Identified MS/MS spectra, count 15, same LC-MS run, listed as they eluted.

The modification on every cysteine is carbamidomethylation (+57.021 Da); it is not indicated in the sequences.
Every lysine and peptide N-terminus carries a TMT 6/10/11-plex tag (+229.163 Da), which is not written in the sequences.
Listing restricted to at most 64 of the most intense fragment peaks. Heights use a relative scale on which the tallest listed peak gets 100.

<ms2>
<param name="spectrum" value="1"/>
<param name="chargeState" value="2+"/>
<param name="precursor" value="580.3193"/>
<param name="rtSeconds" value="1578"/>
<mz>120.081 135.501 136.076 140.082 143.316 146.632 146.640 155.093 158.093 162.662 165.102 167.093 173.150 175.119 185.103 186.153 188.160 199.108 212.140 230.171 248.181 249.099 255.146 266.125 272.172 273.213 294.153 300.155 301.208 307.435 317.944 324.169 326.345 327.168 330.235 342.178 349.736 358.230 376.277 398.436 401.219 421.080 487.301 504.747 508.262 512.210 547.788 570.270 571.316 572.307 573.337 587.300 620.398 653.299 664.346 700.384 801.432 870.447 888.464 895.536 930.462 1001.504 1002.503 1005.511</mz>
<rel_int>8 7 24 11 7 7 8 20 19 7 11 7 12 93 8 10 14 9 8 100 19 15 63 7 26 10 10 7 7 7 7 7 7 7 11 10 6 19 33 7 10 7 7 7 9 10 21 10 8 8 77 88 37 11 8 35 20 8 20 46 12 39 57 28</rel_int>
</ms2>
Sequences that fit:
- QNDLTSPR [99%]
Calculated mass: 1158.6196 Da
Observed mass: 1158.624 Da
Interpreted peaks: 230.171 is tag ion, 175.119 is y1, 587.300 is b3, 573.337 is y5, 255.146 is y2-NH3, 700.384 is b4, 272.172 is y2, 801.432 is b5, 888.464 is b6, 358.230 is b1, 158.093 is y1-NH3, 330.235 is a1, 342.178 is y3-NH3, 570.270 is b3-NH3, 870.447 is b6-H2O, 571.316 is parent-H2O²⁺

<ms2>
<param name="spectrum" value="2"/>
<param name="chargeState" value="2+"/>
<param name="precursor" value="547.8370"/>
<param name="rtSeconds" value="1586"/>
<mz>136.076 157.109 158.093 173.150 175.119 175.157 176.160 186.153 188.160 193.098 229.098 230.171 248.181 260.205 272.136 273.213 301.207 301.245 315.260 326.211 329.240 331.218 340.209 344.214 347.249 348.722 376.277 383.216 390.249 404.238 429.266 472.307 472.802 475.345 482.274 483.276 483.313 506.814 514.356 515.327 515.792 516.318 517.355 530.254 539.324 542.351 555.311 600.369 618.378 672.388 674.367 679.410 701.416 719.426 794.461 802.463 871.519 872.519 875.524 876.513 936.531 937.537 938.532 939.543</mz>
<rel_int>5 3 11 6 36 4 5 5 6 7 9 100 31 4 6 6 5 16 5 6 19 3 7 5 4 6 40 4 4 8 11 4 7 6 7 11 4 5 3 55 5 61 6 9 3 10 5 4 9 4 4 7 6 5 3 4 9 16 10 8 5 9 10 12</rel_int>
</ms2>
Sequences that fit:
- AQLHQLR [95%]
Calculated mass: 1093.6559 Da
Observed mass: 1093.659 Da
Interpreted peaks: 230.171 is tag ion, 175.119 is y1, 158.093 is y1-NH3, 429.266 is b2, 542.351 is b3, 404.238 is b5²⁺, 679.410 is b4, 340.209 is b4²⁺, 273.213 is a1, 301.207 is b1, 539.324 is parent-NH3²⁺, 514.356 is a3, 794.461 is y6, 157.109 is y1-H2O

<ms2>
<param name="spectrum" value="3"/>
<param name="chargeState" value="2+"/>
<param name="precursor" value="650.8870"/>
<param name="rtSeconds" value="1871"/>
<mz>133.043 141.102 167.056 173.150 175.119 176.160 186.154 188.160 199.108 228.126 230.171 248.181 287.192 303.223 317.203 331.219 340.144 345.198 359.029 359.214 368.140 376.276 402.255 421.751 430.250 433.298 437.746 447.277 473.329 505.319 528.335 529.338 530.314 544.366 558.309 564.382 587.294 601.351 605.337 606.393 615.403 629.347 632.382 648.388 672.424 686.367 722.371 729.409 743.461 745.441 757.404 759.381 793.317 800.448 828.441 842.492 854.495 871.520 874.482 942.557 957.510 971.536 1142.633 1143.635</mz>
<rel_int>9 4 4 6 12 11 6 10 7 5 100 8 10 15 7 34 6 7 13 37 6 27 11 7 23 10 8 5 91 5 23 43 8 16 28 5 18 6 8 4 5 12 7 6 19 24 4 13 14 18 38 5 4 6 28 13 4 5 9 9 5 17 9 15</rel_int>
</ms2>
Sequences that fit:
- EAQAGAAPK [99%]
Calculated mass: 1299.7552 Da
Observed mass: 1299.759 Da
Interpreted peaks: 230.171 is tag ion, 473.329 is y2, 757.404 is b6, 359.214 is b1, 331.219 is a1, 558.309 is b3, 828.441 is b7, 376.276 is y1, 686.367 is b5, 430.250 is b2, 672.424 is y5, 544.366 is y3, 743.461 is y6, 729.409 is a6, 629.347 is b4, 402.255 is a2, 942.557 is y8, 530.314 is a3, 601.351 is a4, 800.448 is a7, 615.403 is y4, 871.520 is y7, 854.495 is y7-NH3

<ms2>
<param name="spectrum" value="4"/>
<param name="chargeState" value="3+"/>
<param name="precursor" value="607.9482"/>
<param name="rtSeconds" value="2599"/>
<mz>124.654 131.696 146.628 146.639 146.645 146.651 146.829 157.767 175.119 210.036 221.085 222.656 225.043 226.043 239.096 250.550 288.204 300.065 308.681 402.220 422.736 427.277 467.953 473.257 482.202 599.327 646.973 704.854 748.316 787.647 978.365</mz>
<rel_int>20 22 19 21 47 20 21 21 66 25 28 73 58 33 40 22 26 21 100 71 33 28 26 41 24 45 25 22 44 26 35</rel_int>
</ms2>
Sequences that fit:
- GDACDDDIDGDRIR [99%]
Calculated mass: 1820.8162 Da
Observed mass: 1820.823 Da
Interpreted peaks: 308.681 is y5²⁺, 222.656 is y3²⁺, 402.220 is b2, 175.119 is y1, 599.327 is y5-NH3, 748.316 is b5, 473.257 is b3, 978.365 is b7, 422.736 is y7²⁺, 427.277 is y3-NH3, 288.204 is y2

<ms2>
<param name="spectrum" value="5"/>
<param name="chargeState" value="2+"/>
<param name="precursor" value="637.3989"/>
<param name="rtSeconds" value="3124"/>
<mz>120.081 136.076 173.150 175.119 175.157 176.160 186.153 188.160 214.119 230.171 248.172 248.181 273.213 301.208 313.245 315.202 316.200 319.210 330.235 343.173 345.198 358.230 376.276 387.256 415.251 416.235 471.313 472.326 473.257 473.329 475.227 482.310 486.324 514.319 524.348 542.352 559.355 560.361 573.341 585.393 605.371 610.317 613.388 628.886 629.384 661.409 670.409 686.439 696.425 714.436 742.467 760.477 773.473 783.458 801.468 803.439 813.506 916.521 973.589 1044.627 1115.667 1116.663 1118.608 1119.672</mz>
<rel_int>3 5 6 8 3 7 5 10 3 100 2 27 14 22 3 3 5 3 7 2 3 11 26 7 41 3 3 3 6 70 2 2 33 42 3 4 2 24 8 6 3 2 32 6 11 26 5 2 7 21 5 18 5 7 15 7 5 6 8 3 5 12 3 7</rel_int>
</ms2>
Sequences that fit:
- ANVVTSPK [99%]
Calculated mass: 1272.7807 Da
Observed mass: 1272.783 Da
Interpreted peaks: 230.171 is tag ion, 473.329 is y2, 514.319 is b3, 415.251 is b2, 486.324 is a3, 613.388 is b4, 661.409 is y4, 376.276 is y1, 560.361 is y3, 301.208 is b1, 714.436 is b5, 760.477 is y5, 801.468 is b6, 273.213 is a1, 973.589 is y7, 387.256 is a2, 696.425 is b5-H2O, 783.458 is b6-H2O, 585.393 is a4, 628.886 is parent-NH3²⁺, 742.467 is y5-H2O, 773.473 is a6, 542.352 is y3-H2O, 214.119 is int. NV, 686.439 is a5
Probably mixed in: QISAIATQGR [z=2] - 175.119 is y1, 471.313 is b2, 629.384 is b4, 803.439 is y8, 813.506 is b6, 916.521 is y9

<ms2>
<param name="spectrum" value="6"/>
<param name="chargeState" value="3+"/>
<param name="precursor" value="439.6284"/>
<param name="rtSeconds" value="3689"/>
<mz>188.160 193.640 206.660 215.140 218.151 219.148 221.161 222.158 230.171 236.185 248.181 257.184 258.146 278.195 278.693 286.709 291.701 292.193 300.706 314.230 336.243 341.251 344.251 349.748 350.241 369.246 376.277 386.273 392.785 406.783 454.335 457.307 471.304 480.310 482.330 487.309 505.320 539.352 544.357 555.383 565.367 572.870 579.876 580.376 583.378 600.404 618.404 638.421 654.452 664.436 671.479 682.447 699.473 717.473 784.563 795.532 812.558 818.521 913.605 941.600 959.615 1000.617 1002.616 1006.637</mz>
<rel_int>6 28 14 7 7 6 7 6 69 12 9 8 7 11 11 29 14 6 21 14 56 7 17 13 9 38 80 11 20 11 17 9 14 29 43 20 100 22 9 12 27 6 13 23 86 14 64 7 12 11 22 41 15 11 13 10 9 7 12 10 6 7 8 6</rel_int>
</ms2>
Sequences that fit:
- RLTVLEK [99%]
Calculated mass: 1315.8593 Da
Observed mass: 1315.863 Da
Interpreted peaks: 505.320 is y2, 583.378 is b3-NH3, 376.277 is y1, 230.171 is tag ion, 618.404 is y3, 482.330 is b2-NH3, 682.447 is b4-NH3, 193.640 is b1²⁺, 671.479 is a4, 300.706 is b3²⁺, 487.309 is y2-H2O, 699.473 is b4, 471.304 is b6²⁺, 291.701 is b3-H2O²⁺, 600.404 is b3, 784.563 is a5, 913.605 is a6, 386.273 is b1, 406.783 is b5²⁺, 717.473 is y4, 795.532 is b5-NH3, 941.600 is b6, 350.241 is b4²⁺, 812.558 is b5, 215.140 is int. LT, 818.521 is y5, 292.193 is b3-NH3²⁺

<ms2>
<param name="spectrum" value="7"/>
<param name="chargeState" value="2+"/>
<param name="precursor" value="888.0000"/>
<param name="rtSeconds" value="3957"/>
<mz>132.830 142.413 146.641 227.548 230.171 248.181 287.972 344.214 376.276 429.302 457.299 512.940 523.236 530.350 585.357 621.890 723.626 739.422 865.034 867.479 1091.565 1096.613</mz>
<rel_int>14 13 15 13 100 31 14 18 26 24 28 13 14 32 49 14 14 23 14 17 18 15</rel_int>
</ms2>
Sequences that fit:
- NIQVSHQEFSK [99%]
Calculated mass: 1773.9779 Da
Observed mass: 1773.985 Da
Interpreted peaks: 230.171 is tag ion, 585.357 is b3, 457.299 is b2, 376.276 is y1, 429.302 is a2, 739.422 is y4, 344.214 is b1, 1091.565 is y7, 867.479 is y5

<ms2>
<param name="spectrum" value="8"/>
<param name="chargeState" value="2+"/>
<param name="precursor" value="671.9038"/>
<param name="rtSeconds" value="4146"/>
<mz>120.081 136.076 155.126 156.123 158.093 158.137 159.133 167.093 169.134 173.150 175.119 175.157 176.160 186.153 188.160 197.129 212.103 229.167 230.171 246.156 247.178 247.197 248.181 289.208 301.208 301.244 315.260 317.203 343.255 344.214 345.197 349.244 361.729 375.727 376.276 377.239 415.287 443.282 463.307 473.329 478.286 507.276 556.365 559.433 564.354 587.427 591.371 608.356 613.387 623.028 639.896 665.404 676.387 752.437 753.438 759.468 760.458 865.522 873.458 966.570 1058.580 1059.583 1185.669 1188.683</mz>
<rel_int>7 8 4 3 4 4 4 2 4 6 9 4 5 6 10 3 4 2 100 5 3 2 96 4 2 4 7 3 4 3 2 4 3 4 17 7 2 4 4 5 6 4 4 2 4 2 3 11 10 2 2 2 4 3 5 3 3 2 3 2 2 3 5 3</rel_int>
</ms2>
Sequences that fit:
- FTISTTSK [90%]
Calculated mass: 1341.7910 Da
Observed mass: 1341.793 Da
Interpreted peaks: 230.171 is tag ion, 376.276 is y1, 377.239 is b1, 120.081 is imm F, 478.286 is b2, 463.307 is y2, 349.244 is a1, 564.354 is y3, 752.437 is y5, 591.371 is b3, 665.404 is y4, 865.522 is y6, 966.570 is y7

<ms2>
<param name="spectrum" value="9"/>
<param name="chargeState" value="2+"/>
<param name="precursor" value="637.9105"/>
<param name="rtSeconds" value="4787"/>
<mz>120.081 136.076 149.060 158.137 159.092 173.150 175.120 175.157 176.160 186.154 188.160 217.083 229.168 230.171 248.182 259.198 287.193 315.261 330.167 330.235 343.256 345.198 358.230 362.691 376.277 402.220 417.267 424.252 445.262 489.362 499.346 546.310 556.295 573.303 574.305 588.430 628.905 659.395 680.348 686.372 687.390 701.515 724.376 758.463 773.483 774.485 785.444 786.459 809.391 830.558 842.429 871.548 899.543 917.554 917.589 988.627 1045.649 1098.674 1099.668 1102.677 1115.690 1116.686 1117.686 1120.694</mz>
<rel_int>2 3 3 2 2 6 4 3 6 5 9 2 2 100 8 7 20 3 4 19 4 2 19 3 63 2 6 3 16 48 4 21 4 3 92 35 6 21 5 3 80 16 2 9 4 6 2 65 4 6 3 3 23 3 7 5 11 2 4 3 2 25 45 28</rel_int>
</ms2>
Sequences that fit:
- GASEIVLK [99%]
Calculated mass: 1273.8011 Da
Observed mass: 1273.806 Da
Interpreted peaks: 230.171 is tag ion, 574.305 is b4, 687.390 is b5, 786.459 is b6, 376.277 is y1, 489.362 is y2, 588.430 is y3, 899.543 is b7, 659.395 is a5, 546.310 is a4, 287.193 is b1, 358.230 is b2, 330.235 is a2, 701.515 is y4, 445.262 is b3, 758.463 is a6, 917.589 is y6, 259.198 is a1, 417.267 is a3, 628.905 is parent-H2O²⁺, 830.558 is y5, 988.627 is y7, 556.295 is b4-H2O, 330.167 is int. SEI, 871.548 is a7, 217.083 is int. SE

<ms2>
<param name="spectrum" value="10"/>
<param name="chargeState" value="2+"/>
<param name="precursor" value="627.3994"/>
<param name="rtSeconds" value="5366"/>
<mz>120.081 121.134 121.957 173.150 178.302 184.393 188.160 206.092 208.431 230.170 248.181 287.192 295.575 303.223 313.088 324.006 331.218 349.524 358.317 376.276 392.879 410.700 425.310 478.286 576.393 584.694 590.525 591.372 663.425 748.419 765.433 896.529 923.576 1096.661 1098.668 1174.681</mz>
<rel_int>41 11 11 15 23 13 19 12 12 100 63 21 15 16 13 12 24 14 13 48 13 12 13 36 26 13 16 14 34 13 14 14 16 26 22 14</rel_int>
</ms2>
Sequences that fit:
- TFLSSLK [99%]
Calculated mass: 1252.7797 Da
Observed mass: 1252.784 Da
Interpreted peaks: 230.170 is tag ion, 376.276 is y1, 120.081 is imm F, 478.286 is b2, 663.425 is y4, 576.393 is y3, 331.218 is b1, 923.576 is y6, 303.223 is a1, 591.372 is b3, 765.433 is b5

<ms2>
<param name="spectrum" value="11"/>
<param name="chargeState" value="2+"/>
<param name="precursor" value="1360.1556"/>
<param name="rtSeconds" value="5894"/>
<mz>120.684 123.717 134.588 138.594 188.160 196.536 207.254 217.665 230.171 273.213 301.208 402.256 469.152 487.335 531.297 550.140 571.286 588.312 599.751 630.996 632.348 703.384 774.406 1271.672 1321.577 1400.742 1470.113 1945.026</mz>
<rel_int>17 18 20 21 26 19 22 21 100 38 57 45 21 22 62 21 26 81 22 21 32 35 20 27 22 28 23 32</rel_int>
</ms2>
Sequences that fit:
- ATETAEEEDDQPLSLSWPTNTR [90%]
Calculated mass: 2718.2823 Da
Observed mass: 2718.297 Da
Interpreted peaks: 230.171 is tag ion, 588.312 is y5, 531.297 is b3, 301.208 is b1, 402.256 is b2, 273.213 is a1, 703.384 is b5, 632.348 is b4, 1271.672 is y11, 571.286 is y5-NH3

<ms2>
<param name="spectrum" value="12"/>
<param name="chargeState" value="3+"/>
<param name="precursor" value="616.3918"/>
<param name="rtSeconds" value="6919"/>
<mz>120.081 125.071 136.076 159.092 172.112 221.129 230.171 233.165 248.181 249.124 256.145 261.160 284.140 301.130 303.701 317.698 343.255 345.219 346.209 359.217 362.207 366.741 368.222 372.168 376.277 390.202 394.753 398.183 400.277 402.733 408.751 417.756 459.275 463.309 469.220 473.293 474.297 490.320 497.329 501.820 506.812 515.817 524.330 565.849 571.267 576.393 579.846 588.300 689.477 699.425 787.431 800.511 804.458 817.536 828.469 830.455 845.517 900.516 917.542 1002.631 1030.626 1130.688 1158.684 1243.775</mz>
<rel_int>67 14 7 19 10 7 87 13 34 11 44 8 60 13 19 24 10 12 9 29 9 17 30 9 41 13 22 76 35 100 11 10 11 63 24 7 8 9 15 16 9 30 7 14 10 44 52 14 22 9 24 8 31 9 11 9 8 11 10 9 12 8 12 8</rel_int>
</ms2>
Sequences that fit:
- FRVGDIIQIISK [99%]
Calculated mass: 1846.1446 Da
Observed mass: 1846.154 Da
Interpreted peaks: 402.733 is b5²⁺, 230.171 is tag ion, 120.081 is imm F, 463.309 is y2, 579.846 is b8²⁺, 576.393 is y3, 376.277 is y1, 804.458 is b5, 515.817 is b7²⁺, 787.431 is b5-NH3, 689.477 is y4, 1158.684 is b8, 1030.626 is b7, 345.219 is b4²⁺, 459.275 is b6²⁺, 900.516 is b6-NH3, 917.542 is b6, 506.812 is b7-H2O²⁺, 1002.631 is a7, 817.536 is y5, 1130.688 is a8, 800.511 is y5-NH3

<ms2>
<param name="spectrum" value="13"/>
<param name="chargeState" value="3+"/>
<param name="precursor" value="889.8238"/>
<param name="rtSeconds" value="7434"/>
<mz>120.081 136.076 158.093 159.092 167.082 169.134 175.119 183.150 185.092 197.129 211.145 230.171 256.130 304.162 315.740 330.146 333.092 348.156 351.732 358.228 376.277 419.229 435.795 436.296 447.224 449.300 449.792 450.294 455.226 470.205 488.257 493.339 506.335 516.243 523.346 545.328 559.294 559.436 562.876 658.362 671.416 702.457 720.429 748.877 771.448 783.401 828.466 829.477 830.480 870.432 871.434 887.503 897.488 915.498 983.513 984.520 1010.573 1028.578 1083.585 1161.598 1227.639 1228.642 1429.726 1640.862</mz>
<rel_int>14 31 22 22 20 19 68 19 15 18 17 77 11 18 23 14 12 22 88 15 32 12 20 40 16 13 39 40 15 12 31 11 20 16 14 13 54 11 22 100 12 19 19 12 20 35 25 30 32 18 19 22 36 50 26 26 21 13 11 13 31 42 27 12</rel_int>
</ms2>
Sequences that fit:
- EEAVLGSIPLPSYVISPVAPEDR [99%]
Calculated mass: 2666.4370 Da
Observed mass: 2666.450 Da
Interpreted peaks: 658.362 is b4, 230.171 is tag ion, 175.119 is y1, 559.294 is b3, 915.498 is b7, 1228.642 is y11-H2O iso1, 897.488 is b7-H2O, 783.401 is y7, 136.076 is imm Y, 1227.639 is y11-H2O, 488.257 is b2, 1429.726 is y13, 984.520 is y9 iso1, 983.513 is y9, 828.466 is b6, 158.093 is y1-NH3, 887.503 is a7, 348.156 is int. PSY, 1010.573 is b8-H2O, 771.448 is b5, 167.082 is int. PS-H2O, 183.150 is int. IP-CO, 169.134 is int. PV-CO, 871.434 is y8 iso1, 197.129 is int. PV, 870.432 is y8, 211.145 is int. IP, 447.224 is int. PSYV, 516.243 is y4, 185.092 is int. PS, 330.146 is int. PSY-H2O, 1028.578 is b8

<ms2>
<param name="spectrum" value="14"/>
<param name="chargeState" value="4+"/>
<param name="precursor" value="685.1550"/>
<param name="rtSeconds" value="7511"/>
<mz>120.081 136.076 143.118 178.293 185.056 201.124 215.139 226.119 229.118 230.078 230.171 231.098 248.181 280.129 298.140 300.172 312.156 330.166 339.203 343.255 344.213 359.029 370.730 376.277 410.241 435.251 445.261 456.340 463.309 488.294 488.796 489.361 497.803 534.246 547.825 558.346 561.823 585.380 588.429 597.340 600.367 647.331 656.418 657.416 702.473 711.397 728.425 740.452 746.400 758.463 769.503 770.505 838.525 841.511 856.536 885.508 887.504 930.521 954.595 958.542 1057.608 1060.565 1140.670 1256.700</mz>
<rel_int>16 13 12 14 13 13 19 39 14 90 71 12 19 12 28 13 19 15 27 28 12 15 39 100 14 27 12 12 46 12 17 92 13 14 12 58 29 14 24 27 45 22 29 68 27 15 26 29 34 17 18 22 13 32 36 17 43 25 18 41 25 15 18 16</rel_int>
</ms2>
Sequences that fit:
- NTLVTEAVQAPQLAAEAVNVIK [99%]
Calculated mass: 2736.5791 Da
Observed mass: 2736.591 Da
Interpreted peaks: 376.277 is y1, 489.361 is y2, 230.171 is tag ion, 657.416 is b4, 558.346 is b3, 887.504 is b6, 958.542 is b7, 740.452 is b5-H2O, 339.203 is int. PQL, 702.473 is y4, 1057.608 is b8, 588.429 is y3, 312.156 is int. VTE-H2O, 758.463 is b5, 1256.700 is b10, 330.166 is int. VTE, 410.241 is int. APQL, 344.213 is b1, 445.261 is b2

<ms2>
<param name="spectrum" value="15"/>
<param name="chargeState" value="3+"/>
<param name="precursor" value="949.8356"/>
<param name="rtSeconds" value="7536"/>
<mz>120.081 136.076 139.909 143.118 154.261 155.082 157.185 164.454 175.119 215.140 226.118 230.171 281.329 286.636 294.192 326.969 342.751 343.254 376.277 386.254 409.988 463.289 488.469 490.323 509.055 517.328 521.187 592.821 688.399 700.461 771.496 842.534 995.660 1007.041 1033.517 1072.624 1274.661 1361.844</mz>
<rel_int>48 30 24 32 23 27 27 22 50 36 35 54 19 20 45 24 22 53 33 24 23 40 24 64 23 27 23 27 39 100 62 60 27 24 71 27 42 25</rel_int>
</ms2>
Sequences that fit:
- LFPIAATELEGDSGAITEDEATLVR [90%]
Calculated mass: 2846.4752 Da
Observed mass: 2846.485 Da
Interpreted peaks: 700.461 is b4, 1033.517 is y9, 490.323 is b2, 771.496 is b5, 842.534 is b6, 230.171 is tag ion, 343.254 is b1, 175.119 is y1, 120.081 is imm F, 1274.661 is y12, 688.399 is y6, 215.140 is int. IT, 1072.624 is b8

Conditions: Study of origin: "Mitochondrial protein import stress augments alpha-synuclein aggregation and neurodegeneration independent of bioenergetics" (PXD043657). Species sampled: Mus musculus. Triton X-100 insoluble spinal cord fraction, EasyPep trypsin/Lys-C digestion, TMT labelling, pooled, high-pH reversed-phase fractionation into 8 fractions, 135 min nanoLC gradient, Orbitrap Fusion Lumos, MS2 at 50k resolution. The proteins were cleaved with trypsin. Tandem mass spectra were obtained on Orbitrap Fusion Lumos.